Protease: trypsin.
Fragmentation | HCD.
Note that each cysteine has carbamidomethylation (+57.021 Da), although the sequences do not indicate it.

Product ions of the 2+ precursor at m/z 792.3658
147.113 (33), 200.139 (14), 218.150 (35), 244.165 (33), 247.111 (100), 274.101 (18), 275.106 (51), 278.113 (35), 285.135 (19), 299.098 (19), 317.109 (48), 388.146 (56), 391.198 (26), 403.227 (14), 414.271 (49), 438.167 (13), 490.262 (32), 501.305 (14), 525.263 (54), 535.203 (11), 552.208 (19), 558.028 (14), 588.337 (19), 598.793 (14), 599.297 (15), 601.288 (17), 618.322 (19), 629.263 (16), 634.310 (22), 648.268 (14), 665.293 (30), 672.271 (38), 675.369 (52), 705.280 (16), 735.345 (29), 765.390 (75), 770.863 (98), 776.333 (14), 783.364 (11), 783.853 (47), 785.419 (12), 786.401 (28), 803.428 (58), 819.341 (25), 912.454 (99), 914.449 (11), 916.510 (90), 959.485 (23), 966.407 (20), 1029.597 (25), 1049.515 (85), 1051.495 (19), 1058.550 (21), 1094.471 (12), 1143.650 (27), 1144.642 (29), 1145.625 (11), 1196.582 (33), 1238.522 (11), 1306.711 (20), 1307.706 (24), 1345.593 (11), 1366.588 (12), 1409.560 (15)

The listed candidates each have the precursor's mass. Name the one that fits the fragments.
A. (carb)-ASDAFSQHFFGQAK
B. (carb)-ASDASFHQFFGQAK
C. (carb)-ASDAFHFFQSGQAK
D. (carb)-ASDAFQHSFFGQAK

Best fit: C

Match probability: 99%
Fragment ions:
- 147.113: y(1)+
- 218.150: y(2)+
- 403.227: y(4)+
- 490.262: y(5)+
- 618.322: y(6)+
- 765.390: y(7)+
- 912.454: y(8)+
- 1049.515: y(9)+
- 525.263: y(9)++
- 1196.582: y(10)+
- 598.793: y(10)++
- 634.310: y(11)++
- 735.345: y(13)++
- 317.109: b(3)+
- 388.146: b(4)+
- 672.271: b(6)+
- 819.341: b(7)+
- 966.407: b(8)+
- 1094.471: b(9)+
- 1238.522: b(11)+
- 1366.588: b(12)+
- 200.139: y(2)-H2O+
- 601.288: y(6)-NH3+
- 299.098: b(3)-H2O+
- 783.364: precursor-H2O++
- 783.853: precursor-NH3++
- 274.101: int SDA
- 285.135: int FH
- 599.297: y(10)++ iso1